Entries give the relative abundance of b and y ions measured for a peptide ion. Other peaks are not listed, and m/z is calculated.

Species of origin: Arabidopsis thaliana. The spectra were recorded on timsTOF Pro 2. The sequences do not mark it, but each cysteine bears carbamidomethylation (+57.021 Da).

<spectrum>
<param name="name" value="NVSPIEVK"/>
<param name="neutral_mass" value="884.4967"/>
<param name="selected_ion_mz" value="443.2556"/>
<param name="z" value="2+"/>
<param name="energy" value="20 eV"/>
<mz_array>375.224 398.203 488.308 585.361 672.393 771.461</mz_array>
<intensity_array>47 30 34 90 100 33</intensity_array>
<annotation>"y3" "b4" "y4" "y5" "y6" "y7"</annotation>
</spectrum>

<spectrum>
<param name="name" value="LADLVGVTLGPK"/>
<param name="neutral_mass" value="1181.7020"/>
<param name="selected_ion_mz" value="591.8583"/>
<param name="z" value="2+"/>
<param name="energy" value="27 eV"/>
<mz_array>300.155 301.187 413.239 512.308 515.319 614.387 671.409 770.477 883.561 998.588 1069.625</mz_array>
<intensity_array>47 16 30 43 49 54 66 100 34 59 34</intensity_array>
<annotation>"b3" "y3" "b4" "b5" "y5" "y6" "y7" "y8" "y9" "y10" "y11"</annotation>
</spectrum>

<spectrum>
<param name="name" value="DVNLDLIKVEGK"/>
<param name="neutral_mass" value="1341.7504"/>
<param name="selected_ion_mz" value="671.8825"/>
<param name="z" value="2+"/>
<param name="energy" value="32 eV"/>
<mz_array>204.134 329.146 432.245 442.230 557.257 560.340 670.341 673.424 786.508 901.535 1010.588 1014.619 1128.662 1139.631</mz_array>
<intensity_array>49 73 55 68 43 36 72 36 99 51 75 100 37 74</intensity_array>
<annotation>"y2" "b3" "y4" "b4" "b5" "y5" "b6" "y6" "y7" "y8" "b9" "y9" "y10" "b10"</annotation>
</spectrum>

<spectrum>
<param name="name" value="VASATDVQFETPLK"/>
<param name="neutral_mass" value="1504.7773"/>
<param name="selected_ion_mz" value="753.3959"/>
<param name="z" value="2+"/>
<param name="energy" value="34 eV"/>
<mz_array>258.145 357.250 430.230 458.297 587.340 644.325 734.408 772.384 862.467 961.535 1048.495 1076.562 1177.610 1335.679</mz_array>
<intensity_array>60 100 30 31 26 21 30 25 25 28 28 15 25 39</intensity_array>
<annotation>"b3" "y3" "b5" "y4" "y5" "b7" "y6" "b8" "y7" "y8" "b10" "y9" "y10" "y12"</annotation>
</spectrum>

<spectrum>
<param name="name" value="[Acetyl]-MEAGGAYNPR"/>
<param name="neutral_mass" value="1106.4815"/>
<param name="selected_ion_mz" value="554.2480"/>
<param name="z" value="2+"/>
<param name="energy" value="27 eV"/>
<mz_array>549.278 559.218 620.315 677.337 734.358 805.395</mz_array>
<intensity_array>64 61 100 23 28 70</intensity_array>
<annotation>"y4" "b6" "y5" "y6" "y7" "y8"</annotation>
</spectrum>

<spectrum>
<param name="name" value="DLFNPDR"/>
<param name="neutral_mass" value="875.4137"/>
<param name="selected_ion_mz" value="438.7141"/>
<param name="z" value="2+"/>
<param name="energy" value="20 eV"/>
<mz_array>376.187 387.199 490.230 501.242 648.310</mz_array>
<intensity_array>92 100 92 98 93</intensity_array>
<annotation>"b3" "y3" "b4" "y4" "y5"</annotation>
</spectrum>

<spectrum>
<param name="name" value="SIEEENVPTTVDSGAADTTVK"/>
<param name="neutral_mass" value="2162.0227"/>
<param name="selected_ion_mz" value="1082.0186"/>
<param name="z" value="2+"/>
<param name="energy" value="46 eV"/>
<mz_array>459.209 588.251 634.341 702.294 801.362 964.458 1063.527 1100.511 1314.606 1362.675 1458.659 1600.734</mz_array>
<intensity_array>83 70 14 58 100 34 70 51 22 57 24 40</intensity_array>
<annotation>"b4" "b5" "y6" "b6" "b7" "y10" "y11" "b10" "b12" "y14" "b14" "b16"</annotation>
</spectrum>

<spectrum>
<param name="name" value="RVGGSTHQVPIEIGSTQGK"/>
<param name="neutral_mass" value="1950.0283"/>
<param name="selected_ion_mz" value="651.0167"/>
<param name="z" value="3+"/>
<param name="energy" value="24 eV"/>
<mz_array>348.183 412.212 461.746 515.282 558.299 577.294 631.336 690.378 819.421 823.417 922.485 932.505 1029.557</mz_array>
<intensity_array>80 85 65 26 44 100 63 5 50 34 36 13 51</intensity_array>
<annotation>"b7^2+" "b8^2+" "b9^2+" "y10^2+" "b6" "y6" "b12^2+" "y7" "y8" "b8" "b9" "y9" "y10"</annotation>
</spectrum>

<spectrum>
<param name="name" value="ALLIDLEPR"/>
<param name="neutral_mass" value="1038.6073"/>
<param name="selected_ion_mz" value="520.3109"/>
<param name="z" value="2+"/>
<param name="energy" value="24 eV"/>
<mz_array>272.172 298.213 401.214 514.298 629.325 742.409 855.493</mz_array>
<intensity_array>59 37 74 36 99 100 93</intensity_array>
<annotation>"y2" "b3" "y3" "y4" "y5" "y6" "y7"</annotation>
</spectrum>

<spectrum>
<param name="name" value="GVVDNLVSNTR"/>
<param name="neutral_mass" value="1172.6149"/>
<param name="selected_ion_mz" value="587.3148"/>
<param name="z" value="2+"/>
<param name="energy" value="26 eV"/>
<mz_array>276.167 371.193 390.210 477.242 576.310 598.320 689.394 697.388 803.437 918.464 1017.532</mz_array>
<intensity_array>60 91 67 100 97 41 65 56 60 62 59</intensity_array>
<annotation>"y2" "b4" "y3" "y4" "y5" "b6" "y6" "b7" "y7" "y8" "y9"</annotation>
</spectrum>

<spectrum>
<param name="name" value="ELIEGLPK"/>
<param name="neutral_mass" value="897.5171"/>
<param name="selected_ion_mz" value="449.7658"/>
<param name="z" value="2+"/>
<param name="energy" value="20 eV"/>
<mz_array>244.166 356.218 414.271 485.261 543.314 655.366 656.398 769.482</mz_array>
<intensity_array>49 29 36 20 100 47 40 21</intensity_array>
<annotation>"y2" "b3" "y4" "b4" "y5" "b6" "y6" "y7"</annotation>
</spectrum>

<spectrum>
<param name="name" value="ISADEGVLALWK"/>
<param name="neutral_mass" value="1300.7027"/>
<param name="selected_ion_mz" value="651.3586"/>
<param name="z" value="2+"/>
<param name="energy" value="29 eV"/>
<mz_array>333.192 387.187 446.276 573.251 630.397 672.320 786.487 856.441 915.530 969.525 1030.557 1101.594 1188.626</mz_array>
<intensity_array>65 100 69 63 68 33 26 81 67 95 32 29 23</intensity_array>
<annotation>"y2" "b4" "y3" "b6" "y5" "b7" "y7" "b9" "y8" "b10" "y9" "y10" "y11"</annotation>
</spectrum>